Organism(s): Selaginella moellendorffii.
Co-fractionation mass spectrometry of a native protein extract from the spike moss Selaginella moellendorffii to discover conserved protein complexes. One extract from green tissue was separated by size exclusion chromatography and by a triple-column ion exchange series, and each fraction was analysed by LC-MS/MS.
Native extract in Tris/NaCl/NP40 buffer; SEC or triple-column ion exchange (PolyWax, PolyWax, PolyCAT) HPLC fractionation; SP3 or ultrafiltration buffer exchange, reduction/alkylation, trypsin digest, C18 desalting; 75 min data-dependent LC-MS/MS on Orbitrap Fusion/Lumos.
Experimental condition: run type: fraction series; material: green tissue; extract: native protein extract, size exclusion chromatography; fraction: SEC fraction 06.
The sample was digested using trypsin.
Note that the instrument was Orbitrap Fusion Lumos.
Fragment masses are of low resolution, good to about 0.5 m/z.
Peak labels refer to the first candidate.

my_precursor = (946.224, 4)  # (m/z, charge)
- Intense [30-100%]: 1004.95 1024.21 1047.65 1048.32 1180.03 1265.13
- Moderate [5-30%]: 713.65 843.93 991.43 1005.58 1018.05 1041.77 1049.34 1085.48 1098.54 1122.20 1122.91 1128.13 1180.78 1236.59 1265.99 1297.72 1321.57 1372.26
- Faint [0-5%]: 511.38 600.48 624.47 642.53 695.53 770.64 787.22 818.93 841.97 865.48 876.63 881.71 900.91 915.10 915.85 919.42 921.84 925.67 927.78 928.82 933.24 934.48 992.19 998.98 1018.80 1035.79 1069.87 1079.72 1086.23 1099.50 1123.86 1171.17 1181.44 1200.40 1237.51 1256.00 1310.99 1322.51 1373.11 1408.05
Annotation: y19++ = 991.43; y22++ +YVD = 1180.03; y24++ +GI = 1265.13; y26++ +TL = 1372.26; y27++ +A = 1408.05; y29+++ +PT = 1004.95; y30+++ +G = 1024.21; y31+++ +A = 1047.65; y33+++ +QI = 1128.13; b6 = 642.53; b7 +A = 713.65; b8 +G = 770.64; b14 = 1310.99; y31-H2O+++ = 1041.77; y33-H2O+++ = 1122.20; b5-H2O = 511.38; b6-H2O = 624.47; b7-H2O = 695.53; y10 or y21++ = 1098.54; y23++ or b13-NH3 = 1236.59
ID: IASEQIAGPTATLGIYVDSGSIHEDASN(deam)SGATHLLER, very low, 25%; IASEQIAGPTATLGIYVDSGSIHEDASNSGATHLLER isolated at M+1, very low, 5%
Either deamidation, or the instrument picked a heavier isotope.
Measured neutral mass: 3780.867 Da